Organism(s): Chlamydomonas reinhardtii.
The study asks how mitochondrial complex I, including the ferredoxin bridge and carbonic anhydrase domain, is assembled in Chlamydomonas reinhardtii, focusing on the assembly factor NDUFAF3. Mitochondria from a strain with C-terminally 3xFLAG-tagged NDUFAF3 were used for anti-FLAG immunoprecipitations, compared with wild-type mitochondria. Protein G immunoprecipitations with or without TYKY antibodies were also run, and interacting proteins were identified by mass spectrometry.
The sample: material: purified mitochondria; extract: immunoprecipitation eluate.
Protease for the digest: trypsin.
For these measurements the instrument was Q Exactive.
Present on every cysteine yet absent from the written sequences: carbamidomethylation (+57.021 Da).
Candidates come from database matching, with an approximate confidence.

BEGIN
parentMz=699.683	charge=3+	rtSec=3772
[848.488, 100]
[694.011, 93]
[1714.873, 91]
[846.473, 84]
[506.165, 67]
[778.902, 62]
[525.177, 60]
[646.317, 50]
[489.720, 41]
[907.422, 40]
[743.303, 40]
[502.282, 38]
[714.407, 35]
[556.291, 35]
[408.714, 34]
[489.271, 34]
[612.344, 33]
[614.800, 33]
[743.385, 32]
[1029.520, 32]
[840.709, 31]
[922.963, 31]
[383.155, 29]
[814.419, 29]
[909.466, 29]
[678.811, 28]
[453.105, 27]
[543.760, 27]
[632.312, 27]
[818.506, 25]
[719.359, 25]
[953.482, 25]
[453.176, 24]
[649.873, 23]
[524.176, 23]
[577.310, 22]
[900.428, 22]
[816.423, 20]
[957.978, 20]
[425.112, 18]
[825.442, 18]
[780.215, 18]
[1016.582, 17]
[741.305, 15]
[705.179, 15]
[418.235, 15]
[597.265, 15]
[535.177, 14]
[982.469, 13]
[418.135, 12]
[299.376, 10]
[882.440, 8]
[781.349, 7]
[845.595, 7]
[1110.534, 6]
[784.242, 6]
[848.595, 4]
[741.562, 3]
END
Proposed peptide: (pyro)-QAAESAAEALRAEVAAEAAER [90%]
Chemical formula: C86H141N27O34; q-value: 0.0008; Order not shown by the fragments: Q1-A2, A3-E4, A9-E13, V14-A15, A16-R21
Annotation: 383.155: b4, 408.714: y8(2+), 646.317: y6, 694.011: parent-NH3(3+), 741.305: b8, 743.385: y14(2+), 778.902: y15(2+), 814.419: y16(2+), 816.423: y8, 907.422: b10-H2O, 957.978: y19(2+), 1714.873: y17